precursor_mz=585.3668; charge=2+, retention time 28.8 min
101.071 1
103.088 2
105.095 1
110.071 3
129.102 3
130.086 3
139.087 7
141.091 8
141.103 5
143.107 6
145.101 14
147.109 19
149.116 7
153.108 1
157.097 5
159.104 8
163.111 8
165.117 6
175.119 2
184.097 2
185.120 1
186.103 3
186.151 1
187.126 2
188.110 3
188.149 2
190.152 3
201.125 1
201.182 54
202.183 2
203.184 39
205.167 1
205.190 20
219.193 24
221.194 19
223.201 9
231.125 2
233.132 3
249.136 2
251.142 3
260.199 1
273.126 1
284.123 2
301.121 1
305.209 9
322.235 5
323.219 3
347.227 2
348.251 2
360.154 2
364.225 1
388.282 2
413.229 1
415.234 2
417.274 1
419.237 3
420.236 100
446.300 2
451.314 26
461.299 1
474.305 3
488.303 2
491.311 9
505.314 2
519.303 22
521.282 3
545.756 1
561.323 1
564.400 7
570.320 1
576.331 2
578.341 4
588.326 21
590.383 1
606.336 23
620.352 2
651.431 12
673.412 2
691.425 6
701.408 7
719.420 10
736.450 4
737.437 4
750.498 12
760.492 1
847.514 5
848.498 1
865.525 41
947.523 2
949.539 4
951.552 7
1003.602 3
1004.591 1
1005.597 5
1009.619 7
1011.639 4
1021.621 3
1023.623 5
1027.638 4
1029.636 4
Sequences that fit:
* (itraq8)-DVLLHLR (70%)
* other (30%)
Precursor neutral mass: 1168.719 Da
Assignments:
* 110.071 = immonium H
* 175.119 = y1
* 420.236 = b1
* 491.311 = a2
* 519.303 = b2
* 651.431 = y5
* 750.498 = y6

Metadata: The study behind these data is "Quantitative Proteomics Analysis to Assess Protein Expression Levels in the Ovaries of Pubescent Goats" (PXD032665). The specimen is from Capra hircus. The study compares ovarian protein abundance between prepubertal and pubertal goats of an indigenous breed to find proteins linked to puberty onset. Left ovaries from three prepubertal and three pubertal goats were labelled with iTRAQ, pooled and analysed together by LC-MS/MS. Enzyme used for proteolysis: trypsin. The peptides were measured on Q Exactive HF.